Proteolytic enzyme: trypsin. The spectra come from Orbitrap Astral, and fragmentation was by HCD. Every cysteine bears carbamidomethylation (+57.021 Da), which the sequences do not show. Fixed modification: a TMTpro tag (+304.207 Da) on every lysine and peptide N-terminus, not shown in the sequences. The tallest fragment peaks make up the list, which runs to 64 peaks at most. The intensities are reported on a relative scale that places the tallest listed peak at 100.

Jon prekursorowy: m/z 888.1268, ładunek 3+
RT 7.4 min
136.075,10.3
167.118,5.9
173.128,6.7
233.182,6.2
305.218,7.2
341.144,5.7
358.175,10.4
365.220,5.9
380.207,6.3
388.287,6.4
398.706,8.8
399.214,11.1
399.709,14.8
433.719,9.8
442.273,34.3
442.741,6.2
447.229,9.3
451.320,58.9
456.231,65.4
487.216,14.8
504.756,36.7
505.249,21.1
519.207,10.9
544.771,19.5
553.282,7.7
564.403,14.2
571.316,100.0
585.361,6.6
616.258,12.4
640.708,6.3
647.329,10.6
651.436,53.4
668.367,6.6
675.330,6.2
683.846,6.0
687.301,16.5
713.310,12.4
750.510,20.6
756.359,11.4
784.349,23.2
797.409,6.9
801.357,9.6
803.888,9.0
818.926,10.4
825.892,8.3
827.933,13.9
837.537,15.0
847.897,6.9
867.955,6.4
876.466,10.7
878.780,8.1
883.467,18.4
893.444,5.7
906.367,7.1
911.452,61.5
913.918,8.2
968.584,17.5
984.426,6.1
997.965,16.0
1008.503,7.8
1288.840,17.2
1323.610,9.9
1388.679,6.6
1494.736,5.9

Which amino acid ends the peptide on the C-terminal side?
K (lysine).

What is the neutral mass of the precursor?
It is 2661.359 Da, since (m/z − 1.00728) × 3 gives that value.

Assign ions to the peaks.
451.320 y1 +K | 564.403 y2 +L | 651.436 y3 +S | 750.510 y4 +V | 837.537 y5 +S | 968.584 y6 +M | 827.933 y12(2+) | 876.466 y13(2+) +P | 442.273 b1 +H | 571.316 b2 +E | 668.367 b3 +P | 797.409 b4 +E | 399.214 b4(2+) | 911.452 b5 +N | 456.231 b5(2+) | 1008.503 b6 +P | 504.756 b6(2+) | 553.282 b7(2+) +P | 847.897 b12(2+) | 818.926 y12-H2O(2+) | 867.955 y13-NH3(2+) | 893.444 b5-H2O | 447.229 b5-H2O(2+) | 544.771 b7-NH3(2+) | 997.965 b15-NH3(2+) | 341.144 int PEN | 358.175 int PPY | 487.216 int PPYE | 519.207 int PYEE | 616.258 int PPYEE | 687.301 int PPYEEA | 713.310 int PPPYEE | 136.075 imm. Y

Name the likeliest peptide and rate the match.
HEPENPPPYEEAMSVSLK, almost certain